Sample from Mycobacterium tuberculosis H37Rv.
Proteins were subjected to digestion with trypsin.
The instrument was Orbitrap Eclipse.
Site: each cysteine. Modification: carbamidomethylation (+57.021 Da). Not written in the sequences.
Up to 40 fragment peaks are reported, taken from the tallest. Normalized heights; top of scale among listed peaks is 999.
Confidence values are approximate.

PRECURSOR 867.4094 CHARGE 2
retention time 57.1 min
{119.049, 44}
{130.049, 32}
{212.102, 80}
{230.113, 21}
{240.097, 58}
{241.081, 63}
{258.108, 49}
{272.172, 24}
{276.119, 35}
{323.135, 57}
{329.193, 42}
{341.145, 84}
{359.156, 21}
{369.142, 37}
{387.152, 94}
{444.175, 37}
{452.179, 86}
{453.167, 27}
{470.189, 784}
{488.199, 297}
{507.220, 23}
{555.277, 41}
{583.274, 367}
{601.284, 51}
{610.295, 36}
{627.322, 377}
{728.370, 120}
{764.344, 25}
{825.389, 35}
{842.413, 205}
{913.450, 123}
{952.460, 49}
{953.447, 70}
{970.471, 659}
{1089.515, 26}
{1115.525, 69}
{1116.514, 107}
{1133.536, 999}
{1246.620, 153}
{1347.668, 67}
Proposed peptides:
1) (ac)-SEQTIYGANTPGGSGPR, 98%
PTMs: acetylation on the N-terminus; Monoisotopic mass: 1732.8016 Da; Explained intensity: 92%; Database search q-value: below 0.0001; Source protein: 3-methyl-2-oxobutanoate hydroxymethyltransferase (panB, P9WIL7); Location: 2-18; Order not shown by the fragments: E2-Q3, P11-S14, P16-R17
Fragment assignments: 130.049: b1, 212.102: int(PGG), 230.113: int(QT), 240.097: int(EQ-H2O), 241.081: b2-H2O, 258.108: int(EQ), 272.172: y2, 329.193: y3, 359.156: a3, 369.142: b3-H2O, 387.152: b3, 470.189: b4-H2O, 488.199: b4, 583.274: b5-H2O, 601.284: b5, 610.295: y7-NH3, 627.322: y7, 728.370: y8, 764.344: b6, 825.389: y9-NH3, 842.413: y9, 913.450: y10, 952.460: y11-H2O, 953.447: y11-NH3, 970.471: y11, 1115.525: y12-H2O, 1116.514: y12-NH3, 1133.536: y12, 1246.620: y13, 1347.668: y14